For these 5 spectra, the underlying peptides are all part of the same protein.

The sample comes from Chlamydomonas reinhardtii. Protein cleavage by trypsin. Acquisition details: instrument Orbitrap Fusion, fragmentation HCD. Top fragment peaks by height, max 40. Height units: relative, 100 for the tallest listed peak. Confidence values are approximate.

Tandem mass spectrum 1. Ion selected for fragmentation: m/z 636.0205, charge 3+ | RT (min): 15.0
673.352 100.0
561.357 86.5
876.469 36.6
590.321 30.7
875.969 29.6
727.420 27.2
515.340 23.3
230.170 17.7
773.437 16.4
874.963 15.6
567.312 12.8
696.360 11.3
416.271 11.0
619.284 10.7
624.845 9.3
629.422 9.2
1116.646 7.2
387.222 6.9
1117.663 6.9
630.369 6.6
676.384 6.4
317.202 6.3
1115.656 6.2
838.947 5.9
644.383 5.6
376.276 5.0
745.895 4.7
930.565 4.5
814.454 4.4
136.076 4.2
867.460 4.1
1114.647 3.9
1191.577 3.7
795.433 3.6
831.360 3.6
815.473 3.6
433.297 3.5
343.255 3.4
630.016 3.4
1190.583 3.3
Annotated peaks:
136.08 → imm(Y)
230.17 → tag ion
317.20 → b1
376.28 → y1
387.22 → y6++
416.27 → b2
433.30 → y2
515.34 → b3
561.36 → y4
567.31 → b8++
590.32 → y9++
619.28 → internal PDSYR
630.02 → prec-H2O+++
673.35 → b10++
676.38 → y5
696.36 → y11++
727.42 → b5
745.90 → y12++
773.44 → y6
795.43 → y13++
814.45 → b6
Suggested sequence: (+229.16)-SVVPDSYRPN(+0.98)GAGK(+229.16) [99%]

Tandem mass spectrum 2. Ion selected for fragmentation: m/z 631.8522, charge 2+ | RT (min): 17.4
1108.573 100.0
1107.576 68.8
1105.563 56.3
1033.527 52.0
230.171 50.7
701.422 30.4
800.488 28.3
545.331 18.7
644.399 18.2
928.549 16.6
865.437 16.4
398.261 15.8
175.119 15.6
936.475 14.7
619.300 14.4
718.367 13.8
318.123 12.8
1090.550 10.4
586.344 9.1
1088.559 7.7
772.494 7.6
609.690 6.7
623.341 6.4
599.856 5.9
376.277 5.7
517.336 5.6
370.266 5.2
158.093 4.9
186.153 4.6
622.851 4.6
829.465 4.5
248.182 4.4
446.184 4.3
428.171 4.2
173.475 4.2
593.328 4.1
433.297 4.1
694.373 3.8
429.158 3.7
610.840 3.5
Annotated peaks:
158.09 → y1-NH3
175.12 → y1
230.17 → tag ion
318.12 → y2-NH3
370.27 → a2
398.26 → b2
446.18 → y3-NH3
517.34 → a3
545.33 → b3
619.30 → y5
623.34 → prec-NH3++
644.40 → b4
701.42 → b5
718.37 → y6
772.49 → a6
800.49 → b6
865.44 → y7
928.55 → b7
936.48 → y8
Suggested sequence: (+229.16)-PAFVGVQC(+57.02)R [90%]

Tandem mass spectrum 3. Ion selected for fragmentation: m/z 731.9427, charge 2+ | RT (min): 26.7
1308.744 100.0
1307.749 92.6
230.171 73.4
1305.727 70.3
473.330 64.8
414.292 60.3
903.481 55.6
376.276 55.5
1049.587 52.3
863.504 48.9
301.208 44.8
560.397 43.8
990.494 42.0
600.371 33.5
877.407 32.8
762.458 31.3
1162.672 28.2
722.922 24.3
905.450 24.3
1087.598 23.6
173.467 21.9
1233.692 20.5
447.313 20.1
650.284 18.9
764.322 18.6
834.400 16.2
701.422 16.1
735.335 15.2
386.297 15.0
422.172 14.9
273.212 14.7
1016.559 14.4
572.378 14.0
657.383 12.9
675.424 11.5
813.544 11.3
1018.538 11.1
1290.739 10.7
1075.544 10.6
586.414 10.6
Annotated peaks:
230.17 → tag ion
273.21 → a1
301.21 → b1
376.28 → y1
386.30 → a2
414.29 → b2
447.31 → y2
560.40 → y3
572.38 → a3
600.37 → b3
675.42 → y4
701.42 → b4
762.46 → y5
863.50 → y6
903.48 → b6
1016.56 → b7
1049.59 → y7
1087.60 → b8
1162.67 → y8
Suggested sequence: (+229.16)-ALWTSDLAK(+229.16) [90%]

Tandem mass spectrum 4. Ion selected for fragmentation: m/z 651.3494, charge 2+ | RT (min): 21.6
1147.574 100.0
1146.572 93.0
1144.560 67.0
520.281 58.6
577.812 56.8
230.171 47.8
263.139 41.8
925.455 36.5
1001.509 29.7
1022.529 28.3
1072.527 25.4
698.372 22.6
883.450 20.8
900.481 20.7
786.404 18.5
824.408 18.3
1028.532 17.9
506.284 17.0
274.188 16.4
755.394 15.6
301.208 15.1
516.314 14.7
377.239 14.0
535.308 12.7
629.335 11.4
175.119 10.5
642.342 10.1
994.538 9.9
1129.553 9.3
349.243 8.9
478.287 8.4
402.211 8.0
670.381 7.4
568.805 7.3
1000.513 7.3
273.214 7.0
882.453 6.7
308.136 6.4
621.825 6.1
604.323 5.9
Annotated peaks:
230.17 → tag ion
263.14 → y2
349.24 → a1
377.24 → b1
402.21 → y3-NH3
478.29 → b2
520.28 → b7++
535.31 → b3
568.81 → b8++
604.32 → y5
642.34 → prec-H2O++
670.38 → a4
698.37 → b4
755.39 → b5
824.41 → y7
883.45 → b6
925.46 → y8
1022.53 → b7-NH3
Suggested sequence: (+229.16)-FTGYGQRPF [99%]

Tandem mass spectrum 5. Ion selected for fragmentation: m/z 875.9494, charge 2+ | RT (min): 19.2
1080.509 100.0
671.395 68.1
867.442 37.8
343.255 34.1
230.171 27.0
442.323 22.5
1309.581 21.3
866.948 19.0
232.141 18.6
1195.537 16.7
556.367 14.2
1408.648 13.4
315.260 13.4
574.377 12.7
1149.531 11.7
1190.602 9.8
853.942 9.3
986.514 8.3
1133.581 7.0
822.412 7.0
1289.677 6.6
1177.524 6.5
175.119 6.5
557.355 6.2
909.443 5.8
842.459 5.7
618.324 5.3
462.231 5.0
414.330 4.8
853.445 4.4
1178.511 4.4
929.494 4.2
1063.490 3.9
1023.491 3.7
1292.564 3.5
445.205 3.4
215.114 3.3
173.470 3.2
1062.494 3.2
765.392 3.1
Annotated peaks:
175.12 → y1
215.11 → y2-NH3
230.17 → tag ion
232.14 → y2
315.26 → a1
343.26 → b1
414.33 → a2
442.32 → b2
445.21 → y4-NH3
462.23 → y4
556.37 → b3
618.32 → y6
671.40 → b4
765.39 → y7
822.41 → y8
842.46 → b6
866.95 → prec-H2O++
867.44 → prec-NH3++
909.44 → y9
929.49 → b7
986.51 → b8
1023.49 → y10
1062.49 → y11-H2O
1063.49 → y11-NH3
1080.51 → y11
1133.58 → b9
1177.52 → y12-H2O
1178.51 → y12-NH3
1190.60 → b10
1195.54 → y12
1289.68 → b11
1292.56 → y13-NH3
1309.58 → y13
1408.65 → y14
Suggested sequence: (+229.16)-LVNN(+0.98)GNSGFGVTEGR [99%]

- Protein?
  Chitinase (CHLRE_10g458350v5, A0A2K3DBP7).